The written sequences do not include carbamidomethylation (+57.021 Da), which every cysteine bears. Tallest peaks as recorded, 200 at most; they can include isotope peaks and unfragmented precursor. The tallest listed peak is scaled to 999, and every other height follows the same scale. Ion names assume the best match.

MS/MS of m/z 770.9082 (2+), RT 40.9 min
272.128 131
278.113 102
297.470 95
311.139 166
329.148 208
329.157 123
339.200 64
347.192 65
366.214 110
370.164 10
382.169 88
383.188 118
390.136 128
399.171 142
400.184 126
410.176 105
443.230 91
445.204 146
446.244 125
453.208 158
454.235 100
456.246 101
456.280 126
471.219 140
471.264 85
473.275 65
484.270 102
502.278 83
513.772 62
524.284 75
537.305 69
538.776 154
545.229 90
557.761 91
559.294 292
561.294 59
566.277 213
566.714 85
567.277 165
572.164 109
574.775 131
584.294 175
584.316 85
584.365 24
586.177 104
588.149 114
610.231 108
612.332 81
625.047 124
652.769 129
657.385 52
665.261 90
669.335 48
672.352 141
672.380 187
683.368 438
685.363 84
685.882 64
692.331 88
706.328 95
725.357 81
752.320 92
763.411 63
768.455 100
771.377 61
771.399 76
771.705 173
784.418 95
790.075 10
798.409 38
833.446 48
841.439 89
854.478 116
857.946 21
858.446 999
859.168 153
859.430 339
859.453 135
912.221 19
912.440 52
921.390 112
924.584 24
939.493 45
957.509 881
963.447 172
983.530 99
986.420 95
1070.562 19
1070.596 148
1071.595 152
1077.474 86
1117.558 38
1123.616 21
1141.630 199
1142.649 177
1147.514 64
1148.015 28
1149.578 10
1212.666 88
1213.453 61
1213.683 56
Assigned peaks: 502.278 [y6], 559.294 [y7 +G], 672.380 [y8 +L], 858.446 [y10 +GE], 957.509 [y11 +V], 1070.596 [y12 +L], 1141.630 [y13 +A], 1212.666 [y14 +A], 329.148 [b3 +EAQ], 400.184 [b4 +A], 471.219 [b5 +A], 584.294 [b6 +L], 683.368 [b7 +V], 939.493 [y11-H2O], 1123.616 [y13-H2O], 311.139 [b3-H2O], 382.169 [b4-H2O], 453.208 [b5-H2O], 1149.578 [b13-H2O], 859.453 [y10 13C], 1071.595 [y12 13C]
Candidate peptides:
* EAQAALVGELGGAAGAR [confident, 99%]
PTMs: none | Mass error: +0.9 ppm | Intensity explained: 39% | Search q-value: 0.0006 | Source protein: Tr-type G domain-containing protein (CHLRE_11g467553v5, A0A2K3D792) | Location: 499-515 | Species: Chlamydomonas reinhardtii | Observed mass: 1539.802 Da

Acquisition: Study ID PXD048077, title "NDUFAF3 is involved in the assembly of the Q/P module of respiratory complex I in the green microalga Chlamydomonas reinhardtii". Sample species: Chlamydomonas reinhardtii. Sample details: material: purified mitochondria; extract: immunoprecipitation eluate. Proteins were digested with trypsin. Tandem mass spectra were obtained on Q Exactive.